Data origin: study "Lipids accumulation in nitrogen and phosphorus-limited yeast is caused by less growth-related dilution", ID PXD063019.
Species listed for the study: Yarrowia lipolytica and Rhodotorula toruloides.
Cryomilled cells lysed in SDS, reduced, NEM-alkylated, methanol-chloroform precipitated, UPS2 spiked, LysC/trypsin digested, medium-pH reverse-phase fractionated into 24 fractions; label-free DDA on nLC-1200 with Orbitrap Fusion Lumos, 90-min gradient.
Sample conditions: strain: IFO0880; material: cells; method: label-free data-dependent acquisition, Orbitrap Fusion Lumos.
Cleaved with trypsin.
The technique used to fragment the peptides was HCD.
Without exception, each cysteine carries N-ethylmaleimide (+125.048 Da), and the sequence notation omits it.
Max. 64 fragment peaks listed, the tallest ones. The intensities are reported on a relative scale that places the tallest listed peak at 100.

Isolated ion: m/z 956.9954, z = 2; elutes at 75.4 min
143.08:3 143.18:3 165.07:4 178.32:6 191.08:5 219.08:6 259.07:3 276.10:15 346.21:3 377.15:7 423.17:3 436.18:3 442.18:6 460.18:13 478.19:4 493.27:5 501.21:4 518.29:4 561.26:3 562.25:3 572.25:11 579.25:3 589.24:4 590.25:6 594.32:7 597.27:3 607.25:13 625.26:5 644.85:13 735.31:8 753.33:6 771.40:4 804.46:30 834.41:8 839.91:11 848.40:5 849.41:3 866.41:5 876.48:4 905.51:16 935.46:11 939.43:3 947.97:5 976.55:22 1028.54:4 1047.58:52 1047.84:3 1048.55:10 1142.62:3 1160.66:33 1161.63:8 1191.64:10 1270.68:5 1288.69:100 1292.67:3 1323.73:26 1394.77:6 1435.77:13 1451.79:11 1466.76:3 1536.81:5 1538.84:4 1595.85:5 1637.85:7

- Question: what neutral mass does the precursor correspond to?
  1911.976 Da, from (m/z − 1.00728) × 2.

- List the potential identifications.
  SMVGSGAYIAATPLTFAQK
Confidence: 99%

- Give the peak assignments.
  143.08: internal-AA, 191.08: a2, 219.08: b2, 346.21: y3, 493.27: y4, 501.21: b6-H2O, 572.25: b7-H2O, 590.25: b7, 594.32: y5, 735.31: b8-H2O, 753.33: b8, 804.46: y7, 848.40: b9-H2O, 866.41: b9, 905.51: y8, 976.55: y9, 1047.58: y10, 1160.66: y11, 1323.73: y12, 1394.77: y13, 1451.79: y14, 1538.84: y15, 1595.85: y16

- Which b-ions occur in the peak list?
  b2, b7, b8 and b9.

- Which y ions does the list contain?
  y3, y4, y5, y7, y8, y9, y10, y11, y12, y13, y14, y15 and y16.

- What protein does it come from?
  BY PROTMAP: gi|342321546|gb|EGU13479.1| D-amino-acid oxidase [Rhodotorula glutinis ATCC 204091] (FGENESH: predicted gene_8.264, A0A0K3CHW6, Rhodotorula toruloides), residues 668 to 686; it is shared, with other genes numbering 2.

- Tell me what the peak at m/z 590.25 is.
  The m/z 590.25 peak is b7, meaning the first 7 residues (SMVGSGA), charge 1+.